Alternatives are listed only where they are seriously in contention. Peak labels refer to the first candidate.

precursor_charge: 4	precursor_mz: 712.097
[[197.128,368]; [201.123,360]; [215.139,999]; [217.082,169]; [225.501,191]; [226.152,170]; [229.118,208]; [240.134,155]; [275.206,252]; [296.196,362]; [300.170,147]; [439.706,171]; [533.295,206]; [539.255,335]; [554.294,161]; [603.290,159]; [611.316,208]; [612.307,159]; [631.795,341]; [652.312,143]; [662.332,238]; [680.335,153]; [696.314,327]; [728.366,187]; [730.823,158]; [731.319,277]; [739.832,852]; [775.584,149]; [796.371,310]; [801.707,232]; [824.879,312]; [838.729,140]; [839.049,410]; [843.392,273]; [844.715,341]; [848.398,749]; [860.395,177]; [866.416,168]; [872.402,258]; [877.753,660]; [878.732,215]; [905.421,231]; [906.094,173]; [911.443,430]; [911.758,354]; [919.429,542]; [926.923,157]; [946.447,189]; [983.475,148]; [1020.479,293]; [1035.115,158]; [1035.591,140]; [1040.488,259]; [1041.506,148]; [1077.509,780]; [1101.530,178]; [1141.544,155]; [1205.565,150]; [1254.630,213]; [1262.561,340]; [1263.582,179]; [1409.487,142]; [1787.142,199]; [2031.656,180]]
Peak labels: b2+ 215.139; y14++ 739.832; y10+ 1077.509; y7+ 848.398; y25+++ 877.753; y8+ 919.429; y26+++ 911.443; b2-H2O+ 197.128; b3-H2O+ 296.196; int. TV 201.123; y12++ 631.795; y24+++ 844.715; y12+ 1262.561; y10++ 539.255; y13++ 696.314; y16++ 824.879; y15++ 796.371; y9+ 1020.479; y14-NH3++ 731.319; y2+ 275.206; y5+ 662.332; y23+++ 801.707; b12+ 1254.630; int. PKQEAG 611.316; int. VE 229.118; y4+ 533.295; y21++ 1101.530; y17++ 860.395; int. SE 217.082; int. PKQEA 554.294; y11++ 603.290; y14-H2O++ 730.823; y11+ 1205.565
Proposed peptides:
1) LTVENSPKQEAGISEGQGTAGEEEEKK, almost certain
Modifications: none
Molecular formula: C117H193N33O49
Monoisotopic mass: 2844.3625 Da
Species: Homo sapiens
Measured neutral mass: 2844.359 Da

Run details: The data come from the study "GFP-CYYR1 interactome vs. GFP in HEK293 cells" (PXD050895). The biological material was derived from Homo sapiens. GFP-Trap pull-down from transfected HEK293 lysates, on-bead trypsin/LysC digestion, C18 StageTip desalting; nanoLC (50 cm C18, 91 min gradient) on Q Exactive HF-X, data-dependent top-20 HCD, label-free quantification. The sample: strain: HEK293; material: cell lysate; extract: GFP-Trap affinity pull-down. Protein digestion was performed with trypsin. These are HCD spectra acquired on Q Exactive HF-X.